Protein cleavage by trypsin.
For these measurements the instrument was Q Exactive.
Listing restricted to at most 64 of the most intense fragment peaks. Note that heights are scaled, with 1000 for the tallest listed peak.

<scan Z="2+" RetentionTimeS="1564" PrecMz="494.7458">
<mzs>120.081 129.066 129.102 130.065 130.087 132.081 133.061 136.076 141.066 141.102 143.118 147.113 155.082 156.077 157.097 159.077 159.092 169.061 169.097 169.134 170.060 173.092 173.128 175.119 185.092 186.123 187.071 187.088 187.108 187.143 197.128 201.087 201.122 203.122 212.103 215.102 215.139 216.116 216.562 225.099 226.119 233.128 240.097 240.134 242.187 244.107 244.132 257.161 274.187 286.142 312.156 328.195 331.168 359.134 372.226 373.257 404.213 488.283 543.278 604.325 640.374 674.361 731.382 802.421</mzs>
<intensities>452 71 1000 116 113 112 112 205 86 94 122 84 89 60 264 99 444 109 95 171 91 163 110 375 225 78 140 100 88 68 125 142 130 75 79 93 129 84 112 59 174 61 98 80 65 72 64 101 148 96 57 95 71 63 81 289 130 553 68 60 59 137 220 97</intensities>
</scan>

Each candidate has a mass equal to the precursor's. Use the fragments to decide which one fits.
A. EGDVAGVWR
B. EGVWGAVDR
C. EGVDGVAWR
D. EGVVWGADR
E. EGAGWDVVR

Option E: EGAGWDVVR.

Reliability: 0.99
Assigned peaks: y1 175.119; y2 274.187; y3 373.257; y4 488.283; y5 674.361; y6 731.382; y7 802.421; b2 187.071; y2-NH3 257.161; b2-H2O 169.061; b3-H2O 240.097; a2 159.077; int(GWD) 359.134; imm(W) 159.092